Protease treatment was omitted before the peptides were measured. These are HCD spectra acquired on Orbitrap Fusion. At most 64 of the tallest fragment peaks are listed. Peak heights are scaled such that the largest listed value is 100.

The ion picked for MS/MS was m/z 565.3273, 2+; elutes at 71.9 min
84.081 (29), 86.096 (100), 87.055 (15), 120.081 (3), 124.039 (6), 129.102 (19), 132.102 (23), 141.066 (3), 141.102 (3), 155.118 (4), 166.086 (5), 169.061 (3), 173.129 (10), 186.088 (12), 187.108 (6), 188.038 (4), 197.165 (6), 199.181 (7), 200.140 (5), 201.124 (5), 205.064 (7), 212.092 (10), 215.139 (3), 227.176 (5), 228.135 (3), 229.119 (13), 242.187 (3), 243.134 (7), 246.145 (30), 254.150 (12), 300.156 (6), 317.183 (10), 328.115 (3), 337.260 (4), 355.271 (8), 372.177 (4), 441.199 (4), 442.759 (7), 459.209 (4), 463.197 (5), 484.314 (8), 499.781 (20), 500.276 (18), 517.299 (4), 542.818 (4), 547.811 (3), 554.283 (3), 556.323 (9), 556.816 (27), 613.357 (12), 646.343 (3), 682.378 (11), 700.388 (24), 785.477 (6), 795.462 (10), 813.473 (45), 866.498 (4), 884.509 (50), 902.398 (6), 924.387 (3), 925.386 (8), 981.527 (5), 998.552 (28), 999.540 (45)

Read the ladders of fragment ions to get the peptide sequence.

Precursor record: m/z 565.3273 | charge 2+ | neutral mass 1128.640 Da.

y ladder from the C-terminus, baseline water + proton = 19.018:
y1 132.102: +113.084 = L/I
y2 246.145: +114.043 = N
y3 317.183: +71.038 = A
y5 517.299: +200.116 = a gap, perhaps L/I + S, or T + V
y6 646.343: +129.044 = E
From: last y ion; to: whole peptide (MH+); difference: 483.30 = an unresolved gap

The b ions, taken from the N-terminus, build up from a proton (1.007):
b2 242.187: +241.180 = a gap, perhaps K + L/I
b3 355.271: +113.084 = L/I
b4 484.314: +129.043 = E
b5 613.357: +129.043 = E
b6 700.388: +87.031 = S
b7 813.473: +113.085 = L/I
b8 884.509: +71.036 = A
b9 998.552: +114.043 = N
The whole peptide (MH+ - H2O) lies 113.08 above the last b ion, matching L/I

So far the sequence reads (241.180 Da)LEESLANL, with masses in place of the unread parts. Leu and Ile weigh the same, so both are written L.

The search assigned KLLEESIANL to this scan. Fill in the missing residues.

241.180 Da is KL, whose residues add up to 241.179.
Whole peptide: calculated 1128.639 Da, measured 1128.640.

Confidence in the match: 0.99
Assigned peaks: imm. L/I at 86.096, b8 at 884.509, b7 at 813.473, y2 at 246.145, imm. K-17 at 84.081, b9 at 998.552, prec-17^2 at 556.816, b6 at 700.388, y1 at 132.102, b9^2 at 499.781, y5-17 at 500.276, imm. N at 87.055, y2-17 at 229.119, b5 at 613.357, int. AN at 186.088, b6-18 at 682.378, int. SI-28 at 173.129, y3 at 317.183, b7-18 at 795.462, prec-18^2 at 556.323, b3 at 355.271, b4 at 484.314, int. LL-28 at 199.181, b8^2 at 442.759, int. LE at 243.134, a7 at 785.477, y3-17 at 300.156, int. SI at 201.124, int. LL at 227.176, b9-17 at 981.527, b8-18 at 866.498, b3-18 at 337.260, int. LEES at 459.209, int. LEE at 372.177, y5 at 517.299, y2-18 at 228.135, b2 at 242.187, int. LE-28 at 215.139, y6 at 646.343